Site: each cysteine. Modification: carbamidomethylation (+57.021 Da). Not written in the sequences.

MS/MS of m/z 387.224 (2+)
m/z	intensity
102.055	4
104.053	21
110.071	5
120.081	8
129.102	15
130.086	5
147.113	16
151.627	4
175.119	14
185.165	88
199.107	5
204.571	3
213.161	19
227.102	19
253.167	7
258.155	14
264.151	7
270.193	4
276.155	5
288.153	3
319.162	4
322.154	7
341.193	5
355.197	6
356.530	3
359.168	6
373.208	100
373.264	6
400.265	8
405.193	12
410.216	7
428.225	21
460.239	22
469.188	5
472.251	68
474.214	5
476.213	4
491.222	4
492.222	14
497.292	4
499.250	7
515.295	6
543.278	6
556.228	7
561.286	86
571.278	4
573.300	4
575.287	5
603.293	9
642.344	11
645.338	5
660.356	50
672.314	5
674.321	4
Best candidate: IVTSPEK, 99%
Modified residues: none
Monoisotopic mass: 772.4331 Da
Share of listed intensity explained: 59%
Backbone bonds with an ion: 6 of 6
Protein match: COX3 mRNA-specific translational activator PET494 (PET494, P07390)
Protein positions: 257-263
Taxon: Saccharomyces cerevisiae
Neutral mass: 772.433 Da
Residues whose order the peaks leave open: none
Assigned peaks:
102.055	4	immonium E
104.053	21	?
110.071	5	?
120.081	8	?
129.102	15	y1-H2O
130.086	5	y1-NH3
147.113	16	y1
151.627	4	?
175.119	14	?
185.165	88	a2
199.107	5	internal-PE-CO
204.571	3	?
213.161	19	b2
227.102	19	internal-PE
253.167	7	?
258.155	14	?
264.151	7	?
270.193	4	?
276.155	5	y2
288.153	3	internal-VTS
319.162	4	?
322.154	7	?
341.193	5	?
355.197	6	y3-H2O
356.530	3	?
359.168	6	?
373.208	100	y3
373.264	6	?
400.265	8	?
405.193	12	?
410.216	7	?
428.225	21	?
460.239	22	y4
469.188	5	?
472.251	68	?
474.214	5	?
476.213	4	?
491.222	4	?
492.222	14	?
497.292	4	?
499.250	7	?
515.295	6	?
543.278	6	y5-H2O
556.228	7	?
561.286	86	y5
571.278	4	?
573.300	4	?
575.287	5	?
603.293	9	?
642.344	11	y6-H2O
645.338	5	?
660.356	50	y6
672.314	5	?
674.321	4	?

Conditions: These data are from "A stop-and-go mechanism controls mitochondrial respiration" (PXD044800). Sample source (organism): Saccharomyces cerevisiae. Mitochondria solubilised in digitonin for blue-native PAGE slices, or in Laemmli buffer for SDS-PAGE sections; in-gel tryptic digestion; nano-LC C18 reversed phase; Orbitrap Exploris 480, positive mode, data-dependent HCD MS/MS, label-free. Sample conditions: material: mitochondria. Proteolysis was carried out with trypsin. Measurements were performed with Orbitrap Exploris 480 as the instrument.